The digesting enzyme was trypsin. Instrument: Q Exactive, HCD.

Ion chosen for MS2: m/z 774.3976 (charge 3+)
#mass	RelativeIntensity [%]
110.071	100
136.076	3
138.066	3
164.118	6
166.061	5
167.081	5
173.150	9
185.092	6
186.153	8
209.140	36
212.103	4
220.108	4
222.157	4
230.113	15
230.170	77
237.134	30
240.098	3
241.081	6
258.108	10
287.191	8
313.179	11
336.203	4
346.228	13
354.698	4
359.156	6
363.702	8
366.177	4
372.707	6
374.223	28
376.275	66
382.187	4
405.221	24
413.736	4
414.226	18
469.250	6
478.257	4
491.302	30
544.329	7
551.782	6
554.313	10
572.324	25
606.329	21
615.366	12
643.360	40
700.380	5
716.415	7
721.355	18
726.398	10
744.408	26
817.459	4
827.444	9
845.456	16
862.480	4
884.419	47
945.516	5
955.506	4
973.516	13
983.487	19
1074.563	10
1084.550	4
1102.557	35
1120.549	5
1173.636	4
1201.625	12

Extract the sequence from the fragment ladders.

In neutral form, the 3+ precursor at m/z 774.3976 has a mass of 2320.171 Da.

In the y series, reading runs from the C-terminus and begins at water plus a proton (19.018):
y1 376.275: +357.257 = K(+229.16)
y2 491.302: +115.027 = D
y3 606.329: +115.027 = D
y4 721.355: +115.026 = D
y5 884.419: +163.064 = Y
y6 983.487: +99.068 = V
y7 1120.549: +137.062 = H
Difference between MH+ and the last y ion: 1200.63 = an unresolved gap

b-ion series, N-terminus onward, starting at 1.007 (a proton):
b1 287.191: +286.184 = G with the terminal +229.16
b2 374.223: +87.032 = S
b4 572.324: +198.101 = a mass that would fit P + T
b5 643.360: +71.036 = A
b6 744.408: +101.048 = T
b7 845.456: +101.048 = T
b8 973.516: +128.060 = Q
b9 1102.557: +129.041 = E
b10 1201.625: +99.068 = V

These singly charged ions give only part of the sequence: [TMT6plex]-GS[gap 198.101]ATTQEVHVYDDDK[TMT6plex].

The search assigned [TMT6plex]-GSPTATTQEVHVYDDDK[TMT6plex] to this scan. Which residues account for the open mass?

198.101 = PT (calculated 198.100)
Calculated mass 2320.159 Da; observed 2320.171 Da.

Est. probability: 0.99
Peak assignments: 110.071 is Imm-H | 136.076 is Imm-Y | 167.081 is int. SP-H2O | 185.092 is int. SP | 209.140 is int. VH-CO | 212.103 is int. TQ-H2O | 230.113 is int. TQ | 230.170 is cleaved tag | 237.134 is int. VH | 240.098 is int. QE-H2O | 258.108 is int. QE | 287.191 is b1 | 336.203 is int. VHV | 346.228 is a2 | 359.156 is int. TQE | 366.177 is int. EVH | 374.223 is b2 | 376.275 is y1 | 491.302 is y2 | 544.329 is a4 | 554.313 is b4-H2O | 572.324 is b4 | 606.329 is y3 | 615.366 is a5 | 643.360 is b5 | 716.415 is a6 | 721.355 is y4 | 726.398 is b6-H2O | 744.408 is b6 | 817.459 is a7 | 827.444 is b7-H2O | 845.456 is b7 | 884.419 is y5 | 945.516 is a8 | 955.506 is b8-H2O | 973.516 is b8 | 983.487 is y6 | 1074.563 is a9 | 1084.550 is b9-H2O | 1102.557 is b9 | 1120.549 is y7 | 1173.636 is a10 | 1201.625 is b10